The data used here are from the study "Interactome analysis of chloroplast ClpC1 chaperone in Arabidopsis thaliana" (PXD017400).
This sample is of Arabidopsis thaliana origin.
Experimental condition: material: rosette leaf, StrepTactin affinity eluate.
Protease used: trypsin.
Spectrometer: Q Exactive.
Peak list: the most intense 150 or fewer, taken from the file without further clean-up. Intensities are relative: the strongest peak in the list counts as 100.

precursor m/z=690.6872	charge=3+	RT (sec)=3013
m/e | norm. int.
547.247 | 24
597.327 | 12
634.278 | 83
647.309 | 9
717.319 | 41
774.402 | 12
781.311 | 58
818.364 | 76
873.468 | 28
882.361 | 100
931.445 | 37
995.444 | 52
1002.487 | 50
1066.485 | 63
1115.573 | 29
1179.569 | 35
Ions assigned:
547.247 y5+
634.278 y6+
717.319 y7-CH4SO+
774.402 b7-H2O+
781.311 y7+
818.364 y8-CH4SO+
873.468 b8-H2O+
882.361 y8+
931.445 y9-CH4SO+
995.444 y9+
1002.487 y10-CH4SO+
1066.485 y10+
1115.573 y11-CH4SO+
1179.569 y11+
Proposed sequence: YLSDILSVLALTM(ox)SADGER (fairly confident)
Modifications: oxidation on M13
Elemental formula: C89H148N22O32S
Intensity explained: 97%
Bond coverage: 7 of 18
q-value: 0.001
Protein: 26S proteasome non-ATPase regulatory subunit 2 homolog A (RPN1A, Q9SIV2)
Location: 115-133
Observed mass: 2069.040 Da
Stretches of unproven order: Y1-V8, A15-R19